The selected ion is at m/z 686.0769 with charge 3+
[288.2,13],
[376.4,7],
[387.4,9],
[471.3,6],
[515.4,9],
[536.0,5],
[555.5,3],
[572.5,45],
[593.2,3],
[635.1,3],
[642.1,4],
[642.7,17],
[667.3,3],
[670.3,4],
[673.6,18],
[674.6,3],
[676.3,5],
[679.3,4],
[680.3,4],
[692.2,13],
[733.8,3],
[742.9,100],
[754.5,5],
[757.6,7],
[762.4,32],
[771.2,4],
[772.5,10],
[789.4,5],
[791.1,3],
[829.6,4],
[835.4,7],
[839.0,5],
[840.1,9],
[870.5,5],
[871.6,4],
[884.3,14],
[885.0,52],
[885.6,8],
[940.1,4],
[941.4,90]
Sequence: [+229.1629]-LTSIIIAEDVVTGQVLR 99%
Mods: a TMT 6/10/11-plex tag on the N-terminus
Monoisotopic mass: 2055.2142 Da
Error: -2.6 ppm
From protein: Nucleoporin 210 (NUP210, A0A671W1T3)
Measured neutral mass: 2055.209 Da
Annotation: 288.2 is y2+; 387.4 is y3+; 515.4 is y4+; 572.5 is y5+; 673.6 is y6+; 772.5 is y7+; 757.6 is b5+; 870.5 is b6+; 536.0 is b8++; 642.7 is b10++; 742.9 is b12++; 885.0 is b15++; 941.4 is b16++; 674.6 is y6+ isotope

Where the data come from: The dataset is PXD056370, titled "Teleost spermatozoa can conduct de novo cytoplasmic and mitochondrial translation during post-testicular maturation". This one is from Sparus aurata. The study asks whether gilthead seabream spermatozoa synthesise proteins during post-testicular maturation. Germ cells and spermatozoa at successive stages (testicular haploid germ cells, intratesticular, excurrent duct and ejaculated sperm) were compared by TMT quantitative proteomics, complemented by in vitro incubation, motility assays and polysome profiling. Proteolysis was carried out with trypsin. Ions fragmented via CID. Expect fragment mass errors of up to 0.5 m/z.